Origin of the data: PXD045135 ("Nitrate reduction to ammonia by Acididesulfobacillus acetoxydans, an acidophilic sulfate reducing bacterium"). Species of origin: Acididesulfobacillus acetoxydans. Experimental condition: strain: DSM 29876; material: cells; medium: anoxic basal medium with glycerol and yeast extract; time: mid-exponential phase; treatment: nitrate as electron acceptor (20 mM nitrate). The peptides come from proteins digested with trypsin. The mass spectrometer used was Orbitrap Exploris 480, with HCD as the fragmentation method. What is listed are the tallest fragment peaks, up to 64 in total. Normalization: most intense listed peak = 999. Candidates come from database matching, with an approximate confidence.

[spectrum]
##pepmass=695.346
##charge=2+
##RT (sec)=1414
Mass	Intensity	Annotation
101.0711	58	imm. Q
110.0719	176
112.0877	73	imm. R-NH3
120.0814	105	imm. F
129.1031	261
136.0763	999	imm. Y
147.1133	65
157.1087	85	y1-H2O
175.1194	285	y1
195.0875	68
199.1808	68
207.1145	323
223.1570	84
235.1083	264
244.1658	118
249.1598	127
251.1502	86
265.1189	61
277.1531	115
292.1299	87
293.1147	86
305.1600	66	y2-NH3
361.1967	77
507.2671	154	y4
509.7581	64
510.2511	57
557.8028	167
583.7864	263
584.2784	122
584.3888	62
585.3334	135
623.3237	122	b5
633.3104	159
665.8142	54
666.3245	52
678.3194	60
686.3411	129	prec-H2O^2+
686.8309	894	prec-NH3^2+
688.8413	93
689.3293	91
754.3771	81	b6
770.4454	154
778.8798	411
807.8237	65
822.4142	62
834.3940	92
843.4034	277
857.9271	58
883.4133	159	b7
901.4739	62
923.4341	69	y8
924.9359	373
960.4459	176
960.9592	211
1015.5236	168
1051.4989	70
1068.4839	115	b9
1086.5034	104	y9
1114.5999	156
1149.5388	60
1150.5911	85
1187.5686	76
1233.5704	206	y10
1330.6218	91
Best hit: RFYGVMEGQFR
Reliability: confident
Close rivals: n/a
Molecular formula: C63H92N18O16S
Intensity explained: 38%
Bonds covered: 8 of 10
Protein match: Small ribosomal subunit protein uS4 (rpsD, A0A8S0XVB0)
Protein's organism: Acididesulfobacillus acetoxydans
Order not shown by the fragments: G4-V5, G8-Q9